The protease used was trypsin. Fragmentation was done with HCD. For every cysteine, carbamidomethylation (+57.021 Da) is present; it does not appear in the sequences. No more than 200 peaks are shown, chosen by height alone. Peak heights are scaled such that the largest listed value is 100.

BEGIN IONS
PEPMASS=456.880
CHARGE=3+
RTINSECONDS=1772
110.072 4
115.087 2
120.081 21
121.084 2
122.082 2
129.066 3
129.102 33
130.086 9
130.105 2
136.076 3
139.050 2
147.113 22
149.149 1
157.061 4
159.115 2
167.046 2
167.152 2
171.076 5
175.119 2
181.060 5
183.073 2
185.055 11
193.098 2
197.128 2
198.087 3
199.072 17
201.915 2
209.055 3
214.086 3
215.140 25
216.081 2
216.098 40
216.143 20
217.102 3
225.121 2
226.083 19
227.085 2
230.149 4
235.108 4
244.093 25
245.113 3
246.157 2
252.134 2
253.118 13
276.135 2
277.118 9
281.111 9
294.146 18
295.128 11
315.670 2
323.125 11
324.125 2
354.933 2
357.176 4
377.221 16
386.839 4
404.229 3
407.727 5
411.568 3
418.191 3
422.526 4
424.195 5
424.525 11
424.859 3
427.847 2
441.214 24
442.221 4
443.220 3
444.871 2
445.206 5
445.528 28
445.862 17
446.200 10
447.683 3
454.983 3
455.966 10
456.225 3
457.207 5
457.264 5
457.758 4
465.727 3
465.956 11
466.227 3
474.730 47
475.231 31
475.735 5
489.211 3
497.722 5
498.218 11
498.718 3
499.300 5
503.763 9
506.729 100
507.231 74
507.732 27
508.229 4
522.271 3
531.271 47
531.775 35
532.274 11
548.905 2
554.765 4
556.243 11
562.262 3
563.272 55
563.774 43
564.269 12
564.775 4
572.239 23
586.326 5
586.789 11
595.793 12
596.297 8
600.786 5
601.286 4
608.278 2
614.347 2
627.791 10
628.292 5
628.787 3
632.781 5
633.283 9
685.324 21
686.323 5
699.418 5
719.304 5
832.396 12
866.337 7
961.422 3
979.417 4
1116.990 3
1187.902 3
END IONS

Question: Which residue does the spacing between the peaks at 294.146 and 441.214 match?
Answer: The step is 147.068; phenylalanine (F) has residue mass 147.068 and matches it.

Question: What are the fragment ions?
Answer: 147.113 (y1); 294.146 (y2); 441.214 (y3); 556.243 (y4); 506.729 (y8(2+)); 563.272 (y9(2+)); 627.791 (y10(2+)); 244.093 (b2); 357.176 (b3); 129.102 (y1-H2O); 130.086 (y1-NH3); 230.149 (y2-CH4SO); 276.135 (y2-H2O); 277.118 (y2-NH3); 377.221 (y3-CH4SO); 424.195 (y3-NH3); 474.730 (y8-CH4SO(2+)); 497.722 (y8-H2O(2+)); 498.218 (y8-NH3(2+)); 531.271 (y9-CH4SO(2+)); 554.765 (y9-NH3(2+)); 595.793 (y10-CH4SO(2+)); 226.083 (b2-H2O); 216.098 (a2); 120.081 (immonium F); 121.084 (immonium F 13C); 130.105 (y1-H2O 13C); 217.102 (a2 13C); 227.085 (b2-H2O 13C); 442.221 (y3 13C); 475.231 (y8-CH4SO(2+) 13C); 475.735 (y8-CH4SO(2+) 13C2); 498.718 (y8-NH3(2+) 13C); 507.231 (y8(2+) 13C); 507.732 (y8(2+) 13C2); 531.775 (y9-CH4SO(2+) 13C); 532.274 (y9-CH4SO(2+) 13C2); 563.774 (y9(2+) 13C); 596.297 (y10-CH4SO(2+) 13C); 628.292 (y10(2+) 13C)

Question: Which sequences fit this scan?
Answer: NELGRNEDFM(+15.99)K (confidence 99%)

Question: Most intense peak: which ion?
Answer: The peak at m/z 506.729 is y8(2+): the last 8 residues (GRNEDFMK), charge 2+.

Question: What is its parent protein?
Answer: Fanconi anemia group M protein (FANCM, Q8IYD8), residues 401 to 411.